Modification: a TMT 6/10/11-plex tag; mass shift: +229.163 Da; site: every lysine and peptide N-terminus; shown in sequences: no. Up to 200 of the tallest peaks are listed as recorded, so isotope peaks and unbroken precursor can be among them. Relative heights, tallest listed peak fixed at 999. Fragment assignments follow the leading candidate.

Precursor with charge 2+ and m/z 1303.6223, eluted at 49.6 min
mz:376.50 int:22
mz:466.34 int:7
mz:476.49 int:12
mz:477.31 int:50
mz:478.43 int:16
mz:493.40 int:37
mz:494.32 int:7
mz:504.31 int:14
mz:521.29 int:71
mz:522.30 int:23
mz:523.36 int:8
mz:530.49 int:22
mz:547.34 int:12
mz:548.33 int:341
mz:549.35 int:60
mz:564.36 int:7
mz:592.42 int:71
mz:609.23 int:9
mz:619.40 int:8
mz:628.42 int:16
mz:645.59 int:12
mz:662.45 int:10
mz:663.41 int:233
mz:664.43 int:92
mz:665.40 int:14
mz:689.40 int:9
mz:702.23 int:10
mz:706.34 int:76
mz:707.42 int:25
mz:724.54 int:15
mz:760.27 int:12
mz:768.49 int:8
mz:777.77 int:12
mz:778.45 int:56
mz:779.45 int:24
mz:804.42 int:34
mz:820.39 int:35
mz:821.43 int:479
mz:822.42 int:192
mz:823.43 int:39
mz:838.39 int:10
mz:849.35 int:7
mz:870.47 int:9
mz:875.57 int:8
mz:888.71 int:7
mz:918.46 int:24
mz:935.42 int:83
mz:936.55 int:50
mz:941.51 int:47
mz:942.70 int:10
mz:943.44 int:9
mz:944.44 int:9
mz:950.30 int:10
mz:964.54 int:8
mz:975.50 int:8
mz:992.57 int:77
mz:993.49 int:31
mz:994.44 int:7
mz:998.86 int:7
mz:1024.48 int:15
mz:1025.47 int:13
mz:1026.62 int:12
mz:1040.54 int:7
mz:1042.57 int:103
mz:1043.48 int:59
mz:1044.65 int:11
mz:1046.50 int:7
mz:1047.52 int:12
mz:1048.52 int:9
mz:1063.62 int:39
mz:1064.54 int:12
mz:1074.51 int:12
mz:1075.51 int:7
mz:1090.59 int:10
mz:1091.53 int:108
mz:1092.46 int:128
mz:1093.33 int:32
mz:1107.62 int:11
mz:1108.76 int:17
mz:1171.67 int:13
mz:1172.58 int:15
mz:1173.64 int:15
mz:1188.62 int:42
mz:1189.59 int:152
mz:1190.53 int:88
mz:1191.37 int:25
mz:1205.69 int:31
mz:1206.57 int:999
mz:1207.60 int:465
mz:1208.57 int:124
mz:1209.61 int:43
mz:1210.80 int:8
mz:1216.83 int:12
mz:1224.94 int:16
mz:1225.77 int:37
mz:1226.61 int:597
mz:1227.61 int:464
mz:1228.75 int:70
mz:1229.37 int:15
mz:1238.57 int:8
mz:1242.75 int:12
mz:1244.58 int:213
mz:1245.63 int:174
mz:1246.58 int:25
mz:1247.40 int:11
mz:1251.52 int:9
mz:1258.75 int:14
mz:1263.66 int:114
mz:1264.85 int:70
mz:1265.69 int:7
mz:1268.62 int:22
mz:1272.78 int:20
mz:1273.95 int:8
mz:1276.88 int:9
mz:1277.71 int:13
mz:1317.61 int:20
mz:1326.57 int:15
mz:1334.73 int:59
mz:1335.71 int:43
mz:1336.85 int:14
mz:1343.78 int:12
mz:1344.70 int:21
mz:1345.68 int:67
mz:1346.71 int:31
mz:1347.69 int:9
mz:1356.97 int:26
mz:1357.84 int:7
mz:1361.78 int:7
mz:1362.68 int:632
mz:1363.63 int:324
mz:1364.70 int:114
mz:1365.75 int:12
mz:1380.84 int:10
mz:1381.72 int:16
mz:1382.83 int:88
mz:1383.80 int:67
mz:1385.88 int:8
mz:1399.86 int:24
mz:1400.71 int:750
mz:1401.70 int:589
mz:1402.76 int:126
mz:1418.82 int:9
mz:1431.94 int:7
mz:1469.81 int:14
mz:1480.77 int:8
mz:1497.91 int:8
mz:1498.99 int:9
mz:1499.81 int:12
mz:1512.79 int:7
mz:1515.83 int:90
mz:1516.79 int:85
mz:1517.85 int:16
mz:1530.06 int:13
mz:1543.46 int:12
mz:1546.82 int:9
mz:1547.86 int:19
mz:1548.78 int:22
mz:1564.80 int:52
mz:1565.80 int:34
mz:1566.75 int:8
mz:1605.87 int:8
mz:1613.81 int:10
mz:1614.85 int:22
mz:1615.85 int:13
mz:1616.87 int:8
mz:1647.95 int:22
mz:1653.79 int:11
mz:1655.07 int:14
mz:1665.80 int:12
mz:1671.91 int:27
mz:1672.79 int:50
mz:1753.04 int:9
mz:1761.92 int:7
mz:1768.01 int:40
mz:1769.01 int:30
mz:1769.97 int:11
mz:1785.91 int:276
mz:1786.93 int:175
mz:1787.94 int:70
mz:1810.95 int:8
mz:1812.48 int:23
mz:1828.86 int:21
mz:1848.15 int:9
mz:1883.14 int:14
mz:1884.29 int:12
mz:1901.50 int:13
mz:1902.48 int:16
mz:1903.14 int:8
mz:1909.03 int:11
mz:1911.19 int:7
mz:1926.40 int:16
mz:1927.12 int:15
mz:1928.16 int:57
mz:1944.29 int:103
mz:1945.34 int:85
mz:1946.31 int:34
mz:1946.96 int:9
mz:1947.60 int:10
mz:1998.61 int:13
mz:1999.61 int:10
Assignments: 477.31 -> y(2) +TK, 548.33 -> y(3) +A, 663.41 -> y(4) +D, 778.45 -> y(5) +D, 941.51 -> y(6) +Y, 1042.57 -> y(7) +T, 1244.58 -> y(8) +W(+15.99), 1400.71 -> y(10) +GV, 1515.83 -> y(11) +D, 1614.85 -> y(12) +V, 1671.91 -> y(13) +G, 1785.91 -> y(14) +N, 521.29 -> b(2) +QY, 592.42 -> b(3) +A, 706.34 -> b(4) +N, 821.43 -> b(5) +D, 935.42 -> b(6) +N, 992.57 -> b(7) +G, 1091.53 -> b(8) +V, 1206.57 -> b(9) +D, 1263.66 -> b(10) +G, 1362.68 -> b(11) +V, 1564.80 -> b(12) +W(+15.99), 1828.86 -> b(14) +TY, 1226.61 -> y(8)-H2O, 1768.01 -> y(14)-H2O, 804.42 -> b(5)-NH3, 918.46 -> b(6)-NH3, 1188.62 -> b(9)-H2O, 1189.59 -> b(9)-NH3, 1344.70 -> b(11)-H2O, 1345.68 -> b(11)-NH3, 493.40 -> a(2), 1063.62 -> a(8), 1334.73 -> a(11), 478.43 -> y(2) isotope, 522.30 -> b(2) isotope, 549.35 -> y(3) isotope, 664.43 -> y(4) isotope, 707.42 -> b(4) isotope, 779.45 -> y(5) isotope, 822.42 -> b(5) isotope, 936.55 -> b(6) isotope, 942.70 -> y(6) isotope, 993.49 -> b(7) isotope, 1190.53 -> b(9)-NH3 isotope, 1207.60 -> b(9) isotope, 1227.61 -> y(8)-H2O isotope, 1264.85 -> b(10) isotope, 1346.71 -> b(11)-NH3 isotope, 1363.63 -> b(11) isotope, 1401.70 -> y(10) isotope, 1516.79 -> y(11) isotope, 1565.80 -> b(12) isotope, 1615.85 -> y(12) isotope, 1769.01 -> y(14)-H2O isotope, 1786.93 -> y(14) isotope
Peptide candidates: {"QYANDNGVDGVW(+15.99)TYDDATK": "90%"}
Modified residues: oxidation on W12 | Calculated monoisotopic mass: 2605.2338 Da | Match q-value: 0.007 | Neutral mass: 2605.230 Da | Order taken from the database: Q1-Y2, T18-K19

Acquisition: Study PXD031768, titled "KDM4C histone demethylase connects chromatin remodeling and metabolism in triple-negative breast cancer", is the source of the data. Biological source: Homo sapiens. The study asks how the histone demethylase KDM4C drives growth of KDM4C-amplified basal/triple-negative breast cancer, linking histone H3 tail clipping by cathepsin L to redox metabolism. The sample: extract: KDM4C chromatin immunoprecipitation (RIME). Digestion: trypsin. Tandem mass spectra were obtained on LTQ Orbitrap Velos by means of CID fragmentation. Fragment m/z values are accurate only to about 0.5.